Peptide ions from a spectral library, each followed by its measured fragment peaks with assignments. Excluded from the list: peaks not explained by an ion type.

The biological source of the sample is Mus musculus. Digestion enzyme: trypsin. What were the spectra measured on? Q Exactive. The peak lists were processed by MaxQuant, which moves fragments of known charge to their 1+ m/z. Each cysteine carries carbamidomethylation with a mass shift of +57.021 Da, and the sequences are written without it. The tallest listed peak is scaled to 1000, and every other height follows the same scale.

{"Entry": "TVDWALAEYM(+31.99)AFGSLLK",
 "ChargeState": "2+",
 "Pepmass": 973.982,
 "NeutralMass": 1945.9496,
 "x": [136.076, 147.113, 157.134, 159.092, 173.093, 173.129, 183.113, 185.129, 201.088, 201.124, 215.102, 240.136, 258.124, 258.148, 260.198, 274.120, 298.140, 302.114, 316.151, 327.103, 364.152, 373.151, 373.282, 398.141, 460.316, 502.233, 517.335, 527.186, 555.257, 573.270, 664.406, 735.448, 898.467, 1061.538, 1190.577, 1261.609, 1374.706, 1445.753],
 "intensity": [186, 217, 100, 566, 46, 1000, 71, 146, 42, 450, 45, 129, 242, 57, 249, 441, 75, 687, 712, 103, 72, 438, 127, 84, 153, 40, 521, 71, 186, 104, 334, 264, 116, 247, 337, 578, 347, 95],
 "assignment": ["imm(Y)", "y1", "internal AL-CO", "imm(W)", "internal AE-CO", "a2", "b2-H2O", "internal AL", "internal AE", "b2", "internal VD", "internal GSL-H2O", "internal WA", "internal GSL", "y2", "internal DW-CO", "b3-H2O", "internal DW", "b3", "internal YM(+31.99)", "internal AEY", "internal DWA", "y3", "internal YM(+31.99)A", "y4", "b4", "y5", "internal AEYM(+31.99)", "b5-H2O", "b5", "y6", "y7", "y8", "y9", "y10", "y11", "y12", "y13"]}
Assignment confidence: 0.90